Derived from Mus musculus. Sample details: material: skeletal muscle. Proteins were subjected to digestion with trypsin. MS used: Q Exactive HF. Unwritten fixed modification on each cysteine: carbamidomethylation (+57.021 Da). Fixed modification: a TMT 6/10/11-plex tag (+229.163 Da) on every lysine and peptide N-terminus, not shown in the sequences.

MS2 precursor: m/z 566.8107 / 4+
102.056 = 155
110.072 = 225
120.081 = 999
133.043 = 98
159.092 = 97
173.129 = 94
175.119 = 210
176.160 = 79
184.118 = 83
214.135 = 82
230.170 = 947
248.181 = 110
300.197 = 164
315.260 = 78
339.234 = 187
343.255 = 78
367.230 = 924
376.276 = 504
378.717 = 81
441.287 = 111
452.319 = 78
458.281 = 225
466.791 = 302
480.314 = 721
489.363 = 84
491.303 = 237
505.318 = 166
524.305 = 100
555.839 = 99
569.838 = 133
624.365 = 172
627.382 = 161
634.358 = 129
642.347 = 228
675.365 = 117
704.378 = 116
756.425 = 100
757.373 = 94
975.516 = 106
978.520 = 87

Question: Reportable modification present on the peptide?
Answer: Modifications to report: none.

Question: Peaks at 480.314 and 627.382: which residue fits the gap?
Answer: The spacing comes out at 147.068. That corresponds to phenylalanine (F), residue mass 147.068.

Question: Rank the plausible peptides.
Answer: HLFETCSLDTLKGER - 99%

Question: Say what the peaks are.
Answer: 175.119 (y(1)); 466.791 (y(6) 2+); 524.305 (y(7) 2+); 624.365 (y(9) 2+); 704.378 (y(10) 2+); 367.230 (b(1)); 184.118 (b(1) 2+); 480.314 (b(2)); 627.382 (b(3)); 756.425 (b(4)); 378.717 (b(4) 2+); 458.281 (y(6)-NH3 2+); 339.234 (a(1)); 452.319 (a(2)); 102.056 (immonium E); 110.072 (immonium H); 120.081 (immonium F); 133.043 (immonium C(cam)); 230.170 (intact tag)

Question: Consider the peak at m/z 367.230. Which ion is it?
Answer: At m/z 367.230 the ion is b(1), which denotes the first residue (H), charge 1+.

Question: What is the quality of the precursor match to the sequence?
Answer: The expected m/z is 566.8082, making the error +4.4 ppm.

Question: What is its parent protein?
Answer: Xin actin-binding repeat-containing protein 1 (Xirp1, O70373), residues 347 to 361.